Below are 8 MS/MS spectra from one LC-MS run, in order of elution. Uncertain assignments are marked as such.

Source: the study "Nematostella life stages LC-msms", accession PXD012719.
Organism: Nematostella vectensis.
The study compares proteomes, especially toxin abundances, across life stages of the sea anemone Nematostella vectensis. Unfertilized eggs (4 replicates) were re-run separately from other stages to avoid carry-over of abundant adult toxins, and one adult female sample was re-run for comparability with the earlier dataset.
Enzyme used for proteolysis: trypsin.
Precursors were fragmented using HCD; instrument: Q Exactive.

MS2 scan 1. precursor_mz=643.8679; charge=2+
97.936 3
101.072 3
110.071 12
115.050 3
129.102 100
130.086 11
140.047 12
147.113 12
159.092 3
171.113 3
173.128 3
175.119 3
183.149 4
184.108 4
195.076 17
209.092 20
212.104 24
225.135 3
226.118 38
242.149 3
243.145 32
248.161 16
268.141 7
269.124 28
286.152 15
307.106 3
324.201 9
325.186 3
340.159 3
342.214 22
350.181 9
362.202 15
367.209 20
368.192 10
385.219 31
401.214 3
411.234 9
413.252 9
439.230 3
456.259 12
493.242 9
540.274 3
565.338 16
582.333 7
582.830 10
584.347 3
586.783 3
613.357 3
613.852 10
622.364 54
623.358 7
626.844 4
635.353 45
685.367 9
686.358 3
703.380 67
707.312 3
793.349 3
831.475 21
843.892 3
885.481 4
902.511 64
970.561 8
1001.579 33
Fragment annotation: 147.113 is y1 +K; 248.161 is y2 +T; 362.202 is y3 +N; 493.242 is y4 +M; 703.380 is y6 +PL; 831.475 is y7 +K; 902.511 is y8 +A; 1001.579 is y9 +V; 565.338 is y10++ +K; 286.152 is b2 +(carb)-NK; 385.219 is b3 +V; 456.259 is b4 +A; 584.347 is b5 +K; 129.102 is y1-H2O; 130.086 is y1-NH3; 685.367 is y6-H2O; 686.358 is y6-NH3; 885.481 is y8-NH3; 268.141 is b2-H2O; 269.124 is b2-NH3; 367.209 is b3-H2O; 368.192 is b3-NH3; 439.230 is b4-NH3; 635.353 is precursor-NH3++; 171.113 is internal-VA
Peptide call: (carb)-NKVAKPLMNTK
Confidence: fairly confident

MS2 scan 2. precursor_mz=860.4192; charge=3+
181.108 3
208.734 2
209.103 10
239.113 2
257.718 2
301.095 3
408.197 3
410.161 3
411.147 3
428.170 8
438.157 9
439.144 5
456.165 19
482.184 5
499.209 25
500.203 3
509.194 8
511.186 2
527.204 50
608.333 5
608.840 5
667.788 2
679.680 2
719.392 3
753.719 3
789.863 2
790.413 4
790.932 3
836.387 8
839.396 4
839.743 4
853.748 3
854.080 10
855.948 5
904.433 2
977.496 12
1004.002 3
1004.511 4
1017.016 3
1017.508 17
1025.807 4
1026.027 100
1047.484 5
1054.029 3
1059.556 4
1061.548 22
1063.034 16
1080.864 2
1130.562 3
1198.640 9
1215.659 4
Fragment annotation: 790.413 is y15++; 855.948 is y16++ +M; 977.496 is y18++ +GW; 1026.027 is y19++ +P; 1061.548 is y20++ +A; 753.719 is y21+++ +H; 456.165 is b4; 527.204 is b5 +A; 1017.016 is y19-H2O++; 1017.508 is y19-NH3++; 301.095 is b3-H2O; 438.157 is b4-H2O; 509.194 is b5-H2O; 853.748 is precursor-H2O+++; 854.080 is precursor-NH3+++
Peptide call: C(cam)GTHAPGWMDGNHPTVADGIVTRK selected as M+2
Confidence: tentative

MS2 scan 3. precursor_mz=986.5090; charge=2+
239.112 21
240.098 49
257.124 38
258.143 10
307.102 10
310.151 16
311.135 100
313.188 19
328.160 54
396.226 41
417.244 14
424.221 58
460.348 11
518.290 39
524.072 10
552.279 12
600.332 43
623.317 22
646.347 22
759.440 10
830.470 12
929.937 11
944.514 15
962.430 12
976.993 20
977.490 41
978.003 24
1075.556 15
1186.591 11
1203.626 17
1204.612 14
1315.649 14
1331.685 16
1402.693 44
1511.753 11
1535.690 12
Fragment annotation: 417.244 is y4; 518.290 is y5 +T; 646.347 is y6 +Q; 759.440 is y7 +L; 830.470 is y8 +A; 944.514 is y9 +N; 1075.556 is y10 +M; 1203.626 is y11 +Q; 1331.685 is y12 +Q; 1402.693 is y13 +A; 257.124 is b2 +QQ; 328.160 is b3 +A; 258.143 is y2-NH3; 1186.591 is y11-NH3; 239.112 is b2-H2O; 240.098 is b2-NH3; 310.151 is b3-H2O; 311.135 is b3-NH3; 424.221 is b4-NH3; 552.279 is b5-NH3; 623.317 is b6-NH3; 976.993 is precursor-H2O++; 977.490 is precursor-NH3++; 313.188 is internal-QAL
Peptide call: QQALQAQQMNALQTAAQK selected as M+1
Confidence: confident

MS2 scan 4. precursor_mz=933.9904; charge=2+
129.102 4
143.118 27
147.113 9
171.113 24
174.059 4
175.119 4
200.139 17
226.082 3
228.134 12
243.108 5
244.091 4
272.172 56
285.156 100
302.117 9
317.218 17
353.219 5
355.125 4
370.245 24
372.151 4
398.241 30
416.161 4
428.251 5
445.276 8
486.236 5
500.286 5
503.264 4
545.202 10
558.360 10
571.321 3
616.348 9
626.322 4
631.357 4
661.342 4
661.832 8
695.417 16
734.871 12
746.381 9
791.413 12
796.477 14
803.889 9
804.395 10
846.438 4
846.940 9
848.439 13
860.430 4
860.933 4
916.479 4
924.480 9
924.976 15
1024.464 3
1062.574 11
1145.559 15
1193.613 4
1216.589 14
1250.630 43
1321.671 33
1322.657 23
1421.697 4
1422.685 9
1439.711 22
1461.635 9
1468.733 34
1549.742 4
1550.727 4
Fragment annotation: 147.113 is y1 +K; 317.218 is y3 +GI; 445.276 is y4 +Q; 558.360 is y5 +L; 695.417 is y6 +H; 796.477 is y7 +T; 1062.574 is y9 +EH; 1193.613 is y10 +M; 1250.630 is y11 +G; 1321.671 is y12 +A; 661.342 is y12++; 1468.733 is y13 +F; 734.871 is y13++; 791.413 is y14++ +I; 848.439 is y15++ +N; 171.113 is b2 +GI; 285.156 is b3 +N; 398.241 is b4 +I; 616.348 is b6 +FA; 804.395 is b8 +GM; 1421.697 is b13; 1549.742 is b14 +Q; 803.889 is b15++ +G; 860.430 is b16++ +I; 129.102 is y1-H2O; 428.251 is y4-NH3; 143.118 is a2; 370.245 is a4; 924.480 is precursor-H2O++; 924.976 is precursor-NH3++; 200.139 is internal-IN-CO; 228.134 is internal-IN; 860.933 is b16++ M+1
Peptide call: GINIFAGMEHTHLQGIK selected as M+1
Confidence: confident

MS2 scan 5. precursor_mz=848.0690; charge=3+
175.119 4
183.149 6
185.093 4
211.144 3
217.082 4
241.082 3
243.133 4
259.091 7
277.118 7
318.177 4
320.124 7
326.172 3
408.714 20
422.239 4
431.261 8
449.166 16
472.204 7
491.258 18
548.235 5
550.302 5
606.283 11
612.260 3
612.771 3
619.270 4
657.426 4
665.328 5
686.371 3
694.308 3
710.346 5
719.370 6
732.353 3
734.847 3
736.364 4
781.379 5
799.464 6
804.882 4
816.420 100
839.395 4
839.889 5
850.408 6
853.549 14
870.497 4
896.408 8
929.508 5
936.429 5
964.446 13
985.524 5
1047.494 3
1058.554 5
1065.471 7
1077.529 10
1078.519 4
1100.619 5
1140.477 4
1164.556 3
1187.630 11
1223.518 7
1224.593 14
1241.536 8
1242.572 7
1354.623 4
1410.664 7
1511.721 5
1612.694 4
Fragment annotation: 175.119 is y1 +R; 491.258 is y5; 606.283 is y6 +D; 719.370 is y7 +L; 816.420 is y8 +P; 408.714 is y8++; 929.508 is y9 +I; 1058.554 is y10 +E; 277.118 is b2 +EF; 326.172 is internal-PLD
Peptide call: EFEVGEDKYTIE(co2)EIPLDSGATR
Confidence: doubtful
Other possibilities: EFEVGE(co2)DKYTIEEIPLDSGATR, doubtful; EFE(co2)VGEDKYTIEEIPLDSGATR, doubtful
Positional isomers that this scan does not fully resolve.

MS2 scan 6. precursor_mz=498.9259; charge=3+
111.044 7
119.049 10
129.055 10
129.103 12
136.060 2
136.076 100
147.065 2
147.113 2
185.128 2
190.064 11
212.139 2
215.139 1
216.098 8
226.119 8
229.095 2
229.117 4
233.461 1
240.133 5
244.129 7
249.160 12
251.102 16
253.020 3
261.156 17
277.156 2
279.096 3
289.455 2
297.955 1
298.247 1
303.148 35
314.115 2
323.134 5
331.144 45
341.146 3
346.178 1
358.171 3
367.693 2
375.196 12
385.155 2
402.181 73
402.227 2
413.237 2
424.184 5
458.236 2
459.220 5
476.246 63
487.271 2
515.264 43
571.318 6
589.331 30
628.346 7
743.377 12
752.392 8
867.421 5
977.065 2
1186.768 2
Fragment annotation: 147.113 is y1 +K; 261.156 is y2 +N; 375.196 is y3 +N; 476.246 is y4 +T; 589.331 is y5 +L; 752.392 is y6 +Y; 867.421 is y7 +D; 331.144 is b2 +(cam)-C(cam)L; 402.181 is b3 +A; 515.264 is b4 +L; 628.346 is b5 +L; 743.377 is b6 +D; 129.103 is y1-H2O; 244.129 is y2-NH3; 358.171 is y3-NH3; 458.236 is y4-H2O; 459.220 is y4-NH3; 571.318 is y5-H2O; 367.693 is y6-H2O++; 190.064 is a1; 303.148 is a2; 487.271 is a4; 185.128 is internal-LA; 215.139 is internal-LT; 216.098 is internal-TN; 229.095 is internal-NN; 229.117 is internal-LD; 249.160 is internal-YL-CO; 251.102 is internal-DY-CO; 277.156 is internal-YL; 279.096 is internal-DY; 413.237 is internal-ALLD; 136.076 is immonium Y
Peptide call: (cam)-C(cam)LALLDYLTNNK
Confidence: leaning

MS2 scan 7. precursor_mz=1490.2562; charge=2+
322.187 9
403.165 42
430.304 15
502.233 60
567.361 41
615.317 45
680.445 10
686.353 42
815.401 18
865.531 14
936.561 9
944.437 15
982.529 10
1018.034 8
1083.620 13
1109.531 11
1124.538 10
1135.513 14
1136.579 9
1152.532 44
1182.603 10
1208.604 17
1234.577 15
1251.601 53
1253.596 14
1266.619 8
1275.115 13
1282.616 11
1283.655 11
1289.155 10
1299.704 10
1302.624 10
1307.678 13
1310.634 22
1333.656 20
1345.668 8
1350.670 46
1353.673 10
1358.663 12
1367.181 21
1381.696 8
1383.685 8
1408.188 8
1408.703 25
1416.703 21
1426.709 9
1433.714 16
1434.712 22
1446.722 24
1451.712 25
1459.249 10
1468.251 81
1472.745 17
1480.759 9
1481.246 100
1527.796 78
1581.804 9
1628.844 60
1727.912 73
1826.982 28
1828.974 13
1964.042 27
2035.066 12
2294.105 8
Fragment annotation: 430.304 is y4; 567.361 is y5 +H; 680.445 is y6 +I; 865.531 is y8 +GQ; 936.561 is y9 +A; 1083.620 is y10 +F; 1299.704 is y12 +SE; 1527.796 is y14 +PM; 1628.844 is y15 +T; 1727.912 is y16 +V; 1826.982 is y17 +V; 1964.042 is y18 +H; 982.529 is y18++; 2035.066 is y19 +A; 1018.034 is y19++; 1182.603 is y22++ +AEE; 1135.513 is b10-H2O; 1234.577 is b11-H2O; 1358.663 is b25-H2O++; 1408.188 is b26-H2O++; 1481.246 is precursor-H2O++; 322.187 is internal-IHA
Peptide call: MVE(co2)VLAEEAHVVTPMSEFAGQIHAIVK
Confidence: leaning
Other possibilities: MVEVLAE(co2)EAHVVTPMSEFAGQIHAIVK, doubtful; MVEVLAEE(co2)AHVVTPMSEFAGQIHAIVK, doubtful
Positional isomers that this scan does not fully resolve.

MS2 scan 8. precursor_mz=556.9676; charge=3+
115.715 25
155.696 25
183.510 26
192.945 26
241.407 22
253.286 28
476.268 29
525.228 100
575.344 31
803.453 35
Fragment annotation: 476.268 is y4; 575.344 is y5 +V
Peptide call: GKIGFFSGNPSVETVK selected as M+2
Confidence: tentative